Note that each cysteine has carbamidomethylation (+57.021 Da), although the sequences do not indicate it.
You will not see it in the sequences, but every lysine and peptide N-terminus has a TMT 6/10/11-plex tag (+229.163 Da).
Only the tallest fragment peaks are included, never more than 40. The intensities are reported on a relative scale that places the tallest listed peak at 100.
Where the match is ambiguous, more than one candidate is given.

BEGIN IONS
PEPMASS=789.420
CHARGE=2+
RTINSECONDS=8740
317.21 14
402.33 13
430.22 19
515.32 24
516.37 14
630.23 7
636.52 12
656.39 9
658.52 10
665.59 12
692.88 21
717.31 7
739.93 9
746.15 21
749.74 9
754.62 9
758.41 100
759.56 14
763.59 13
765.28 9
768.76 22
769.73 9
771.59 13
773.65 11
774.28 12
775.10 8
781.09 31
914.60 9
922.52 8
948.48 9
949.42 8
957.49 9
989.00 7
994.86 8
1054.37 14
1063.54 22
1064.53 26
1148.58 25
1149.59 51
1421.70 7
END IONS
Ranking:
- SIPEYEDINLR, probability 99%
Modifications: only the fixed ones | Elemental formula: C67[13C]4H113N16[15N]O23 | Theoretical neutral mass: 1576.8300 Da | Explained intensity: 23% | Backbone bonds with an ion: 5 of 10 | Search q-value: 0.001 | Protein's organism: Rattus norvegicus | Stretches of unproven order: P3-E4, Y5-E6, I8-R11
Fragment matches:
y4: 515.32
y5: 630.23
y7: 922.52
y9: 1148.58
b1: 317.21
b2: 430.22
b4: 656.39
b6: 948.48
b7: 1063.54
a2 or y3: 402.33

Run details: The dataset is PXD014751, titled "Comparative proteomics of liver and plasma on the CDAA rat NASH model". Organism: Rattus norvegicus. Rats were fed a choline-deficient L-amino acid-defined (CDAA) diet with cholesterol to induce NASH or a choline-supplemented (CSAA) control diet, and liver and plasma were profiled by TMT proteomics at 12 weeks to find fibrosis-predictive plasma biomarkers. Healthy and diseased animals were distributed equally across TMT plexes, and the results were integrated with liver RNA-Seq and histology. The sample: strain: Han Wistar (RjHan:WI); time: 12 weeks on diet; diet: CDAA and CSAA animals mixed in one TMT plex. The digestion used trypsin. Acquired on Orbitrap Fusion Lumos with CID. Low-resolution MS/MS; allow 0.5 m/z on fragment masses.